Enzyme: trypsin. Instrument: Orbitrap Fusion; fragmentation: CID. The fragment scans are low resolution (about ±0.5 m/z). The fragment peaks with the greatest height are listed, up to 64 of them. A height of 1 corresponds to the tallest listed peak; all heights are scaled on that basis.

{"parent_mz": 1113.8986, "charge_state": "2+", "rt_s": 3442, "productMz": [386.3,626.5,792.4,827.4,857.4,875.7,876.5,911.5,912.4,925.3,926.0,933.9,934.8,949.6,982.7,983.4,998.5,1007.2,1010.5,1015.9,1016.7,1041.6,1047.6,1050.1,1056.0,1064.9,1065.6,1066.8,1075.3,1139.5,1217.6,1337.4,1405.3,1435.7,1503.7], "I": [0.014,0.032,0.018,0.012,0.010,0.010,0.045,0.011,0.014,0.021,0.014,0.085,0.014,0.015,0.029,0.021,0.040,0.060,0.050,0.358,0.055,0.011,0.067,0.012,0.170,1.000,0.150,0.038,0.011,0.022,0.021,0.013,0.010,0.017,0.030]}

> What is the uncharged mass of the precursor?
2225.783 Da, calculated as (m/z − 1.00728) × 2.

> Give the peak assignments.
792.4	y7
1217.6	y10
1503.7	y14
1010.5	b9
1139.5	b10
1435.7	b12
1047.6	b18^2+
626.5	b5-98
1041.6	b10-98
876.5	b16-98^2+
933.9	b17-98^2+
998.5	b18-98^2+
1064.9	precursor-98^2+

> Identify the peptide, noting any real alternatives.
(+229.16)-RGGGS(+79.97)GGGDES(+79.97)EGEEVDED (99%)

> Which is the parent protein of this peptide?
Transcriptional regulator protein Pur-beta (Purb, O35295), residues 306 to 324.

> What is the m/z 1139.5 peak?
m/z 1139.5 is b10: the first 10 residues (RGGGSGGGDE), charge 1+.